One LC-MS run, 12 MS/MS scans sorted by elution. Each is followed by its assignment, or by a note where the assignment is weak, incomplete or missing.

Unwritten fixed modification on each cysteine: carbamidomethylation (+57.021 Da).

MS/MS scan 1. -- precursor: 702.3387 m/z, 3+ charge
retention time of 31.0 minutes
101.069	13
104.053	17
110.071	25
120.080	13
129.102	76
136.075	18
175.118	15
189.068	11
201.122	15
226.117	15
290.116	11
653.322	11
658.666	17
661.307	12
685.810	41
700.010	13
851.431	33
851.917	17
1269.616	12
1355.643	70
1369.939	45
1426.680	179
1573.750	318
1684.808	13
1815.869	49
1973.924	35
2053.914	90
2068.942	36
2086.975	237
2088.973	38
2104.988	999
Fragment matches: y1 (175.12) | y12 (1355.64) | y13 (1426.68) | y14 (1573.75) | y15 2+ (851.43) | y16 (1815.87) | y18 (1973.92) | b2 (189.07) | b3 (290.12) | y15-NH3 (1684.81) | b6-H2O (661.31) | precursor (2104.99) | imm(Q) (101.07) | imm(M) (104.05) | imm(F) (120.08) | imm(Y) (136.08)
Suggested sequence: MGTNKFASQQGMTAYGTRR, probability 90%

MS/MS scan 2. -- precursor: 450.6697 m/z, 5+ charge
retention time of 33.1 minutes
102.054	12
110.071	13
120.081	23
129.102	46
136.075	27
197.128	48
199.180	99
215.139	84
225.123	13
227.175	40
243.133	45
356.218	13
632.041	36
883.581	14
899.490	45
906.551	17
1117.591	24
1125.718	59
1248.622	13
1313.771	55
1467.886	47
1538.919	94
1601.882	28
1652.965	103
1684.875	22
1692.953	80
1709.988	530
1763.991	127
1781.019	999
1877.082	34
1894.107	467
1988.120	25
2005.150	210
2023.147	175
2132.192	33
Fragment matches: y7 (883.58) | y9 (1125.72) | y12 (1467.89) | y13 (1538.92) | y14 (1652.97) | y15 (1709.99) | y16 (1781.02) | y17 (1894.11) | y17 3+ (632.04) | y18 (2023.15) | b2 (227.18) | b3 (356.22) | y15-NH3 (1692.95) | y16-NH3 (1763.99) | y17-NH3 (1877.08) | y18-H2O (2005.15) | a2 (199.18) | internal LE-CO (215.14) | internal LE-H2O (225.12) | internal LE (243.13) | imm(E) (102.05)
Suggested sequence: ILELAGNAARDNKKTRIIPR, probability 90%

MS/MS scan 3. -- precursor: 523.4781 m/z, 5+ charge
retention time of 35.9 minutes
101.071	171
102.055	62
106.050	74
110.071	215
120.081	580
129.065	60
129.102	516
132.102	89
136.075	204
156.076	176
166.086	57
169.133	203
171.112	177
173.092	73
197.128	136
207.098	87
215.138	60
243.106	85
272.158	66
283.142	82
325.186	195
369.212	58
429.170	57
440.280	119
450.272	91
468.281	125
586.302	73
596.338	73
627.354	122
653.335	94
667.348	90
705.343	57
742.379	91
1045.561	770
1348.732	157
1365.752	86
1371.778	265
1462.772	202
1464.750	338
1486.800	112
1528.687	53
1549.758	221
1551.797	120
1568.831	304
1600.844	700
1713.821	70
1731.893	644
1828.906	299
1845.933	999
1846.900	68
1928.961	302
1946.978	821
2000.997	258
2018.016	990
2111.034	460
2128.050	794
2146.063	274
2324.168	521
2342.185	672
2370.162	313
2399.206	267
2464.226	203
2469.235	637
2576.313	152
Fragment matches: y1 (156.08) | y2 (243.11) | y4 (429.17) | y7 (742.38) | y12 (1371.78) | y13 (1486.80) | y14 (1600.84) | y15 (1731.89) | y16 (1845.93) | y17 (1946.98) | y18 (2018.02) | y19 (2146.06) | y21 (2342.19) | b2 (171.11) | b3 (272.16) | b4 (369.21) | b5 (468.28) | b6 (596.34) | y6-H2O (667.35) | y16-NH3 (1828.91) | y17-H2O (1928.96) | y18-NH3 (2001.00) | y19-H2O (2128.05) | y21-H2O (2324.17) | b5-H2O (450.27) | internal PV-CO (169.13) | internal AT (173.09) | internal PV (197.13) | internal PVQ (325.19) | imm(Q) (101.07) | imm(E) (102.06) | imm(H) (110.07) | imm(F) (120.08)
Suggested sequence: IGTPVQATNMNDFKRVVGKKGESH, probability 99%

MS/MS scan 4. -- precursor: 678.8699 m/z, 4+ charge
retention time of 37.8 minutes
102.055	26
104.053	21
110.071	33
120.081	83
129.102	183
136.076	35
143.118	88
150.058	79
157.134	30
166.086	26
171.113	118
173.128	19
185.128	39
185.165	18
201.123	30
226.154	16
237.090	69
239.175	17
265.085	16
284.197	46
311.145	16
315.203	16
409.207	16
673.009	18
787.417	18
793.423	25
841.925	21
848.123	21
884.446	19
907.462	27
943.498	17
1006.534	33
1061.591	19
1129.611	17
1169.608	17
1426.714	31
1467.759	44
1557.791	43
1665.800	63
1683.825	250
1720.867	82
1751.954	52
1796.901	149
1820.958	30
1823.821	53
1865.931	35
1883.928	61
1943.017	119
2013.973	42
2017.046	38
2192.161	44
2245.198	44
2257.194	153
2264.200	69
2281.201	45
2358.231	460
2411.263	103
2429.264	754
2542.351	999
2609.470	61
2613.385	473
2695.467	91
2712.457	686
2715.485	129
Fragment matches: y1 (166.09) | y3 (409.21) | y8 (1061.59) | y15 2+ (943.50) | y16 (1943.02) | y19 (2257.19) | y20 (2358.23) | y21 (2429.26) | y22 (2542.35) | y22 3+ (848.12) | y23 (2613.39) | b2 (171.11) | b3 (284.20) | y21-H2O (2411.26) | a2 (143.12) | precursor (2712.46) | internal AL-CO (157.13) | internal AL (185.13) | imm(E) (102.06) | imm(H) (110.07) | imm(F) (120.08) | imm(Y) (136.08)
Suggested sequence: VALATGEKGFGYKNSKFHRVIKDF, probability 90%

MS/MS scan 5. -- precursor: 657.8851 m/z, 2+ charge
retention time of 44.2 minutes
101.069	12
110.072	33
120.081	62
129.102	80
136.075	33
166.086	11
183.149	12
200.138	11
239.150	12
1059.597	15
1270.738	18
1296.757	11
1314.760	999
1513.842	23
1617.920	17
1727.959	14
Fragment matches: y9 (1059.60) | b2-NH3 (239.15) | precursor (1314.76)
Suggested sequence: VRVWQVTIGTR, probability 60%

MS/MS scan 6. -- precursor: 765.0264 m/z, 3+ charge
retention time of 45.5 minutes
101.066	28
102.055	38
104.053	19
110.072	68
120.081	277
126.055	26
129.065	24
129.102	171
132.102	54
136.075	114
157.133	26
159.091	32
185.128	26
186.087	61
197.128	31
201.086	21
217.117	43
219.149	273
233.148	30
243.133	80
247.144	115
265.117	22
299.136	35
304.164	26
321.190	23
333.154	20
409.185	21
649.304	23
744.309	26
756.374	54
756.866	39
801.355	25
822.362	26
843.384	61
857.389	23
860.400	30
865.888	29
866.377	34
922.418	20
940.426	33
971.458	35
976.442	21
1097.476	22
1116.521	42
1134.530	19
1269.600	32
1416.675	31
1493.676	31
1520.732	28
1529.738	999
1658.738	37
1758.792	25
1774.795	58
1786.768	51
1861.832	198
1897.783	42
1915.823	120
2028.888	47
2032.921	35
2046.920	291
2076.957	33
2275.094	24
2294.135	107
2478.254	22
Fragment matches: y1 (132.10) | y9 (976.44) | y17 (1774.80) | y18 (1861.83) | y20 (2046.92) | b2 (247.14) | b3 (304.16) | b15 2+ (756.37) | b20 (2032.92) | y2-H2O (243.13) | y18-H2O 2+ (922.42) | y20-H2O (2028.89) | b9-NH3 (801.36) | b15-H2O (1493.68) | b17-NH3 (1758.79) | a2 (219.15) | internal GA (129.07) | internal GQ (186.09) | internal AE (201.09) | internal YT (265.12) | internal FGQ (333.15) | imm(E) (102.06) | imm(H) (110.07) | imm(F) (120.08) | imm(Y) (136.08) | imm(W) (159.09)
Suggested sequence: VFGQSGAGNNWAKGHYTEGAEL, probability 90%

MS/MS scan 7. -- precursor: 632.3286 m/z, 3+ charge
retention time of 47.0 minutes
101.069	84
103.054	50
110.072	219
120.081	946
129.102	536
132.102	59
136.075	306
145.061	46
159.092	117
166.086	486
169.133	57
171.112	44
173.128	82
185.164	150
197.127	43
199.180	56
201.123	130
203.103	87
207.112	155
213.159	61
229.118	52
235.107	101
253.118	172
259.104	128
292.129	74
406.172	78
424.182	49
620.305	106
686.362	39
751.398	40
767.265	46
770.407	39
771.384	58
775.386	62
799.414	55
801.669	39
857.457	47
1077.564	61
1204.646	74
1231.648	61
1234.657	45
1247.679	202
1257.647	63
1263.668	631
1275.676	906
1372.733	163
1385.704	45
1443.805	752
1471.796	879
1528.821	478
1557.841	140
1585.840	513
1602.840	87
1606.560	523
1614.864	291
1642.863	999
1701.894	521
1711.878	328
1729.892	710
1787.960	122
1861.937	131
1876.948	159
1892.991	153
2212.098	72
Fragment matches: y1 (166.09) | y2 (253.12) | y5 (424.18) | y7 (620.31) | b11 (1204.65) | b12 (1275.68) | b13 (1372.73) | b14 (1471.80) | b15 (1528.82) | b16 (1585.84) | b17 (1642.86) | b18 (1729.89) | y2-H2O (235.11) | y3-H2O (292.13) | y5-H2O (406.17) | b18-H2O (1711.88) | a12 (1247.68) | a14 (1443.81) | a16 (1557.84) | a17 (1614.86) | a18 (1701.89) | internal GS (145.06) | internal PV-CO (169.13) | internal LS-CO (173.13) | internal PV (197.13) | internal LS (201.12) | internal GGGS (259.10) | imm(F) (120.08)
Suggested sequence: LRELSFGRGSTAPVGGGSF, probability 90%

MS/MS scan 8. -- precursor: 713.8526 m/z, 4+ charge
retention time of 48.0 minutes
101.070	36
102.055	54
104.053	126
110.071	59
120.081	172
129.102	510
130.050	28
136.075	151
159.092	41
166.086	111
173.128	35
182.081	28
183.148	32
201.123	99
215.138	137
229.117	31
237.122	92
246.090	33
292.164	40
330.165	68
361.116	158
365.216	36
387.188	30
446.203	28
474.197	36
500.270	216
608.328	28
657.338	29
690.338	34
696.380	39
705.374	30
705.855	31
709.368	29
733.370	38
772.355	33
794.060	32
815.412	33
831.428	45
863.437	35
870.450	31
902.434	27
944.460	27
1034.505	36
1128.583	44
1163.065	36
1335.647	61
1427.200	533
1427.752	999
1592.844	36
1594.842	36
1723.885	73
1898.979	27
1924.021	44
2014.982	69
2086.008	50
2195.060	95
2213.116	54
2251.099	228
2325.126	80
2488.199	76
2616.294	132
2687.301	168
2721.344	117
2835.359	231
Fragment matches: y1 (166.09) | y2 (237.12) | y3 (365.22) | y6 (772.36) | y18 (2251.10) | y20 3+ (831.43) | y22 (2721.34) | b2 (246.09) | b3 (361.12) | b4 (474.20) | b13 (1594.84) | b14 (1723.89) | b15 3+ (608.33) | b19 (2325.13) | b19 2+ (1163.07) | b20 (2488.20) | b21 (2616.29) | b22 (2687.30) | b22-NH3 2+ (1335.65) | a4 (446.20) | imm(Q) (101.07) | imm(E) (102.06) | imm(M) (104.05) | imm(F) (120.08) | imm(Y) (136.08) | imm(W) (159.09)
Suggested sequence: MNDIKPIWQRPSKEVEEDEYKAF, probability 99%

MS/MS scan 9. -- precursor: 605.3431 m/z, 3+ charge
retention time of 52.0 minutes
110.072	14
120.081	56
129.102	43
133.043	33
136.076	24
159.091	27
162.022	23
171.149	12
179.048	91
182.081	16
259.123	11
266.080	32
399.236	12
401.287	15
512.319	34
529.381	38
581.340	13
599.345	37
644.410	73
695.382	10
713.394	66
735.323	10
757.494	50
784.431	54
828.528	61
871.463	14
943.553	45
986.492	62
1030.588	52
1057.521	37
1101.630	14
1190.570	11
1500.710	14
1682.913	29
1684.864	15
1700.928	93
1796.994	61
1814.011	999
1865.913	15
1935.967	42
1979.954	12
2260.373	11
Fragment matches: y3 (401.29) | y4 (529.38) | y5 (644.41) | y6 (757.49) | y7 (828.53) | y8 (943.55) | y9 (1030.59) | y10 (1101.63) | b3 (399.24) | b4 (512.32) | b5 (599.35) | b6 (713.39) | b7 (784.43) | b8 (871.46) | b9 (986.49) | b10 (1057.52) | b15 (1682.91) | b5-H2O (581.34) | b6-H2O (695.38) | precursor (1814.01)
Suggested sequence: RELISNASDALDKIRL, probability 99%

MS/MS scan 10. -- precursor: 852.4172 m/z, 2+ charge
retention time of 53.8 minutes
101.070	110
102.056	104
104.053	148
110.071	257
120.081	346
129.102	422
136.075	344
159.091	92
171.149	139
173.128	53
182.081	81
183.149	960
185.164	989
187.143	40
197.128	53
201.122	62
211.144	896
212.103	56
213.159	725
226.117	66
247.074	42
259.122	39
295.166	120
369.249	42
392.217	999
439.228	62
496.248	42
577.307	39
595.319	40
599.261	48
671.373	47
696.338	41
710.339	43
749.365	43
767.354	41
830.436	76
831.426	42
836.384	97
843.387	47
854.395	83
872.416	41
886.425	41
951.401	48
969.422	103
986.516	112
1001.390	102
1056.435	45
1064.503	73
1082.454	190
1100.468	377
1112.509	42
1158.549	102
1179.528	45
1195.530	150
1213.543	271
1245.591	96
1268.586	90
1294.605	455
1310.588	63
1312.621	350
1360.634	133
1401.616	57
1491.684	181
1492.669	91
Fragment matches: y1 (182.08) | y2 (295.17) | y3 (392.22) | y7 (830.44) | y9 (986.52) | y12 (1245.59) | y13 (1360.63) | y14 (1491.68) | b2 (213.16) | b11 (1112.51) | b12 (1213.54) | b13 (1312.62) | b12-H2O (1195.53) | b13-H2O (1294.61) | b14-H2O 2+ (696.34) | a2 (185.16) | internal VT-CO (173.13) | internal PI-CO (183.15) | internal VP (197.13) | internal VT (201.12) | internal PI (211.14) | internal MD (247.07) | internal VTHT (439.23) | imm(M) (104.05) | imm(H) (110.07) | imm(Y) (136.08)
Suggested sequence: IVMDSGDGVTHTVPIY, probability 99%

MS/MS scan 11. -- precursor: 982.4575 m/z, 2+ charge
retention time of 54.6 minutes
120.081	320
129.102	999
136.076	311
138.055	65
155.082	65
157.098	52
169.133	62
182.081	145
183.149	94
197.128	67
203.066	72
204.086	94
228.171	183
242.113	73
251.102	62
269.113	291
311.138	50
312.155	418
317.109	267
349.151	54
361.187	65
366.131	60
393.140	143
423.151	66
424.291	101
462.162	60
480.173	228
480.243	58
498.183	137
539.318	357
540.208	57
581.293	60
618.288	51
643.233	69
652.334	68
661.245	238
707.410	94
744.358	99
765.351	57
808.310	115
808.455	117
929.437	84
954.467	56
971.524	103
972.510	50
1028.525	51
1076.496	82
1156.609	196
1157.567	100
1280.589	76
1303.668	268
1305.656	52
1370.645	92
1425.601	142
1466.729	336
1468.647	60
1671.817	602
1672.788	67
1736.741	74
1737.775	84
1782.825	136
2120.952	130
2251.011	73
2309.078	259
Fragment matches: y1 (182.08) | y2 (269.11) | y5 (498.18) | y6 (661.25) | y7 (808.31) | y13 (1425.60) | y16 (1736.74) | b2 (228.17) | b4 (424.29) | b5 (539.32) | b7 (707.41) | b8 (808.46) | b9 (971.52) | b11 (1156.61) | b12 (1303.67) | b12 2+ (652.33) | b13 (1466.73) | b17 (1782.83) | y2-H2O (251.10) | y3-H2O (366.13) | y4-H2O (423.15) | y5-H2O (480.17) | y6-H2O (643.23) | internal VP-CO (169.13) | internal VP (197.13) | internal DS (203.07) | internal FY (311.14) | internal PVD (312.16) | internal GGDS (317.11) | internal YGQ (349.15) | internal YGGD (393.14) | internal PVDPA (480.24) | internal PVDPAT (581.29) | internal PATYGQ (618.29) | imm(F) (120.08) | imm(Y) (136.08)
Suggested sequence: KVPVDPATYGQFYGGDSY, probability 99%

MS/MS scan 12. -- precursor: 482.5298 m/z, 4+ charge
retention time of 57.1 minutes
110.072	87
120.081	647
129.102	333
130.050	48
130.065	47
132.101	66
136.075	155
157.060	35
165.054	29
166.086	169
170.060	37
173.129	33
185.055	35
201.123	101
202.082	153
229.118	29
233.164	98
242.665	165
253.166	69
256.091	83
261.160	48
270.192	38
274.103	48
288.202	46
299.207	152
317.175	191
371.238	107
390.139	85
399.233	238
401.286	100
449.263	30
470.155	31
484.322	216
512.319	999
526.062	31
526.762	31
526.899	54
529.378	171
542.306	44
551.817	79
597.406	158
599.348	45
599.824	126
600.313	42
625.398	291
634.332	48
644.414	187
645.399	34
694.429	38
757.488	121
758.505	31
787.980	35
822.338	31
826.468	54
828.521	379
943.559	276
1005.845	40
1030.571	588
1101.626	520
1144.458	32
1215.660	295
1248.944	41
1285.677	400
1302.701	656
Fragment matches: y1 (132.10) | y2 (288.20) | y3 (401.29) | y4 (529.38) | y5 (644.41) | y6 (757.49) | y6 3+ (253.17) | y7 (828.52) | y8 (943.56) | y9 (1030.57) | y10 (1101.63) | y11 (1215.66) | y12 (1302.70) | b2 (270.19) | b3 (399.23) | b4 (512.32) | b5 (625.40) | b7 (826.47) | b8 2+ (449.26) | b16 3+ (599.35) | y10-H2O 2+ (542.31) | y11-NH3 2+ (599.82) | y12-NH3 (1285.68) | b6-H2O (694.43) | a3 (371.24) | a4 (484.32) | a5 (597.41) | internal IS-CO (173.13) | internal IS (201.12) | internal SN (202.08) | internal LD (229.12) | internal ASD-H2O (256.09) | internal ASD (274.10)
Suggested sequence: LRELISNASDALDKIRL, probability 99%

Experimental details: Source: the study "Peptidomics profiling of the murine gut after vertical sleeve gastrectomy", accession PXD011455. The material is from Mus musculus. Digestion enzyme: none used. The measurements were made on Q Exactive.